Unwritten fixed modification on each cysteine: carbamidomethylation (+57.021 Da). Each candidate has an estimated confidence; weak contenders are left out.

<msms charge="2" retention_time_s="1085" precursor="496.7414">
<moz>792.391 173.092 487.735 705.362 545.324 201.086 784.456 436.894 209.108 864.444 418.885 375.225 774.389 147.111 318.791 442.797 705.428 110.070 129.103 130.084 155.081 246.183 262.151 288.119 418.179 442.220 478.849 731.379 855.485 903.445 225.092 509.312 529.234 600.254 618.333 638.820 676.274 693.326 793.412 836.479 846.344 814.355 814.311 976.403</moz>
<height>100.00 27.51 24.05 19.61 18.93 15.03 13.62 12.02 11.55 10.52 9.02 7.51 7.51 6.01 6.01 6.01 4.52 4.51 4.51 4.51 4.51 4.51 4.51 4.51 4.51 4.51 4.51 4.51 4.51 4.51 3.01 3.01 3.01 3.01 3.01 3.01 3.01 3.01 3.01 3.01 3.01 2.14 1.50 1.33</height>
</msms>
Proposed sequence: AESCGIEVK, 99%
Mods: only the fixed ones
Molecular formula: C40H69N11O16S
Calculated monoisotopic mass: 991.4644 Da
Error: +3.8 ppm
Explained intensity: 62%
Taxon: Actinidia chinensis
Order not shown by the fragments: A1-E2, G5-I6
Peaks accounted for:
129.103,y1-H2O
130.084,y1-NH3
147.111,y1
173.092,a2
201.086,b2
246.183,y2
288.119,b3
375.225,y3
487.735,precursor-H2O 2+
545.324,y5
600.254,b6-H2O
705.362,y6
774.389,y7-H2O
792.391,y7

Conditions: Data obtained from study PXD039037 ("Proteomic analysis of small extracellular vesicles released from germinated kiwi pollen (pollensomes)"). organism=Actinidia chinensis. Sample details: material: extracellular vesicles from pollen; treatment: germinated pollen; medium: germination medium (10% sucrose, boric acid, calcium nitrate). Digested with trypsin. Analysis was carried out on TripleTOF 6600.